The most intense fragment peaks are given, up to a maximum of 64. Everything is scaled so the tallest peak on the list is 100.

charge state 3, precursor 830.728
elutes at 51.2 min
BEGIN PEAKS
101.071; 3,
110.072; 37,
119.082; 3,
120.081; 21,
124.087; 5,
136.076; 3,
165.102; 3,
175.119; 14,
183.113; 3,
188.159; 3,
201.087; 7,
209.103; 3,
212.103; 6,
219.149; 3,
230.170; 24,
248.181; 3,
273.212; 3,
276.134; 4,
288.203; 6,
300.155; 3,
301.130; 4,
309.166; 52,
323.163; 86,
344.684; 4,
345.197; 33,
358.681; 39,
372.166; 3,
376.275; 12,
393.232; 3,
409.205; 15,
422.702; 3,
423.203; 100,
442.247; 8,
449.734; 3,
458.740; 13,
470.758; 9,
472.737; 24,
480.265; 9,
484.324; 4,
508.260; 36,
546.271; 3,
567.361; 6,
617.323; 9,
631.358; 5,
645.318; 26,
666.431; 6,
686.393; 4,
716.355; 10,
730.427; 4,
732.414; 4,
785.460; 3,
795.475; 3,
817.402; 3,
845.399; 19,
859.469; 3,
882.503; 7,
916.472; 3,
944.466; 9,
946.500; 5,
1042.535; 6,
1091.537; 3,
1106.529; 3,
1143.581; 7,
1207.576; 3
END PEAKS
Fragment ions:
b5²⁺	423.203
b3²⁺	323.163
b4²⁺	358.681
H immonium	110.072
b2	508.260
b1	345.197
b3	645.318
whole tag	230.170
b6²⁺	472.737
F immonium	120.081
b5	845.399
y1	175.119
b4	716.355
a2	480.265
a3	617.323
b6	944.466
internal AE	201.087
y2	288.203
y5-CH4SO	631.358
y8-CH4SO	946.500
y6-CH4SO	730.427
y4-CH4SO	484.324
internal FQ	276.134
internal YH	301.130
internal AEV	300.155
a6	916.472
Y immonium	136.076
y9-CH4SO	1106.529
y10-CH4SO	1207.576
a5	817.402
internal YHA	372.166
Q immonium	101.071
b7²⁺	546.271
y7-CH4SO	859.469
internal HA	209.103
b7	1091.537
What it could be:
1. [+229.1629]-DYHAEVFQTC[+57.0215]SEVM[+15.9949]M[+15.9949]LIR - secure
Formula: C104[13C]4H169N26[15N]O34S3
Calculated monoisotopic mass: 2489.1592 Da
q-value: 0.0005
Organism: Mus musculus
Order not fixed by the main ion series: Q8-L16

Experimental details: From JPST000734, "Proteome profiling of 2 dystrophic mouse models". The material is from Mus musculus. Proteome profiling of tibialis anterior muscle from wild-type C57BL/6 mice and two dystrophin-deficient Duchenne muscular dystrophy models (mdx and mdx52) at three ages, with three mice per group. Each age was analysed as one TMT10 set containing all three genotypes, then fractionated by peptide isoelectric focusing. Conditions of this sample: strain: C57BL/6 background; material: tibialis anterior muscle; health: mixed: healthy and Duchenne muscular dystrophy models; multiplexed genotypes: wild type, mdx, mdx52 (3 mice each); fraction: IEF fraction 52. Cleaved with trypsin. Spectra were acquired by HCD fragmentation; the instrument was Q Exactive.